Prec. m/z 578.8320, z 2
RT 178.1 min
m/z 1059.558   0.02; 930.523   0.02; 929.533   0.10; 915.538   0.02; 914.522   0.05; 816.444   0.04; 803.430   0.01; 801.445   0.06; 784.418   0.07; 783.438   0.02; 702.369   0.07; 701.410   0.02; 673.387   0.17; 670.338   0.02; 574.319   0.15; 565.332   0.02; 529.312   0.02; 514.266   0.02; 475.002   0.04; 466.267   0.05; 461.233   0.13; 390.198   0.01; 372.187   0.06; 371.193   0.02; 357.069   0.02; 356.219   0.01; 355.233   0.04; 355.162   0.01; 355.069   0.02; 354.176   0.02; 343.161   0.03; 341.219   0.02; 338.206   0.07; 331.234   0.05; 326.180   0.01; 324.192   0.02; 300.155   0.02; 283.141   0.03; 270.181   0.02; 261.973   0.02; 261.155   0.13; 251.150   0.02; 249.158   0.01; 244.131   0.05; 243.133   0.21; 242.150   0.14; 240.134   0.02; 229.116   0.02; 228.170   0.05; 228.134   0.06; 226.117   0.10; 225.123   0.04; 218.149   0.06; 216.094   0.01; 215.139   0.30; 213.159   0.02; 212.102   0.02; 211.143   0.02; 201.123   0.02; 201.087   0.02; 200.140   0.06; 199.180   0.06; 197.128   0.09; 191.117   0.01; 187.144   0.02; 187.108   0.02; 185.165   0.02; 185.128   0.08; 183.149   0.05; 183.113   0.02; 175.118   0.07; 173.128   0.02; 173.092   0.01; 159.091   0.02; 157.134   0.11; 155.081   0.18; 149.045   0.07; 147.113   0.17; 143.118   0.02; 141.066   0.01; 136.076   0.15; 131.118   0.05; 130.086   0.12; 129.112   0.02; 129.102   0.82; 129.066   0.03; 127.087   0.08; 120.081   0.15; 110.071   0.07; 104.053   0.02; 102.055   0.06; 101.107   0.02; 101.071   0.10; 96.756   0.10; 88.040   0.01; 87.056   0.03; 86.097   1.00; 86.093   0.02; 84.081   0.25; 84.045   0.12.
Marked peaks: y1 +K at 147.113, y2 +N at 261.155, y3 +E at 390.198, y4 +A at 461.233, y5 +I at 574.319, y6 +V at 673.387, y7 +Q at 801.445, y8 +L at 914.522, b2 +EL at 243.133, b3 +L at 356.219, y1-H2O at 129.102, y1-NH3 at 130.086, y2-NH3 at 244.131, y3-H2O at 372.187, y7-H2O at 783.438, y7-NH3 at 784.418, b2-H2O at 225.123, b3-H2O at 338.206, b4-H2O at 466.267, b5-H2O at 565.332, a1 at 102.055, a2 at 215.139, int(IA-CO) at 157.134, int(AE-CO) at 173.092, int(IA) at 185.128, int(VI-CO) at 185.165, int(QV-CO) at 200.140, int(AE) at 201.087, int(VI) at 213.159, int(QV) at 228.134, int(LQ) at 242.150, int(LQV) at 341.219, int(LLQ) at 355.233, Imm-E-H2O at 84.045, Imm-K-NH3 at 84.081, Imm-L/I at 86.097, Imm-N at 87.056, Imm-Q at 101.071, Imm-K at 101.107
What it could be: {"ELLQVIAENK": 0.99}
Modified residues: none
Chemical formula: C51H89N13O17
Monoisotopic mass: 1155.6499 Da
Precursor error: -0.4 ppm
Share of listed intensity explained: 67%
Bond coverage: 8 of 9
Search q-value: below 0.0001
Observed mass: 1155.649 Da

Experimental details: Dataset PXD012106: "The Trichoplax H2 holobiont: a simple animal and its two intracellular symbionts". The sample was sourced from Trichoplax sp. H2. The sample: material: whole animals. Protease: trypsin. Precursors were fragmented using HCD; instrument: Q Exactive.